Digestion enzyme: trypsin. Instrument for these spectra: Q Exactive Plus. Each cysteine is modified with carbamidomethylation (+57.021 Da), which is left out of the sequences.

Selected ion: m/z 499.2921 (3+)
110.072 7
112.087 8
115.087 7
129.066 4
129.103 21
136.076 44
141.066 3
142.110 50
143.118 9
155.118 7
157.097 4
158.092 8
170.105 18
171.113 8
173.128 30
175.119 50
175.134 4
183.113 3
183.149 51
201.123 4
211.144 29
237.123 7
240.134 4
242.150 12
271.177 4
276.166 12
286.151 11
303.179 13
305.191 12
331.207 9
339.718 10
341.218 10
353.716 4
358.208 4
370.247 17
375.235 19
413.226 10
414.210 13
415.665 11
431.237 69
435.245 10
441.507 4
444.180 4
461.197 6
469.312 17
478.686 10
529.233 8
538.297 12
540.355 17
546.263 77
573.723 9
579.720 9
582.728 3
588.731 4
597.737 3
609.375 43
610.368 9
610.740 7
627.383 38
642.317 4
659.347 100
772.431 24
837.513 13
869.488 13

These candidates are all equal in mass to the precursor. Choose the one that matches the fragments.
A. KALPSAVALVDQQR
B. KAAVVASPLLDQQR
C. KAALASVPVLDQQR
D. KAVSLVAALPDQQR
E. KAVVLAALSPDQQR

Result: B, KAAVVASPLLDQQR.

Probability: 99%
Marked peaks: 175.119 y1 | 303.179 y2 | 431.237 y3 | 546.263 y4 | 659.347 y5 | 772.431 y6 | 869.488 y7 | 435.245 y7 2+ | 271.177 b3 | 370.247 b4 | 469.312 b5 | 540.355 b6 | 627.383 b7 | 837.513 b9 | 158.092 y1-NH3 | 286.151 y2-NH3 | 413.226 y3-H2O | 414.210 y3-NH3 | 529.233 y4-NH3 | 642.317 y5-NH3 | 183.113 b2-NH3 | 609.375 b7-H2O | 305.191 b7-H2O 2+ | 353.716 b8-H2O 2+ | 143.118 int AV-CO | 171.113 int AV | 183.149 int PL-CO | 211.144 int PL | 242.150 int AAV | 341.218 int AAVV | 112.087 imm R-NH3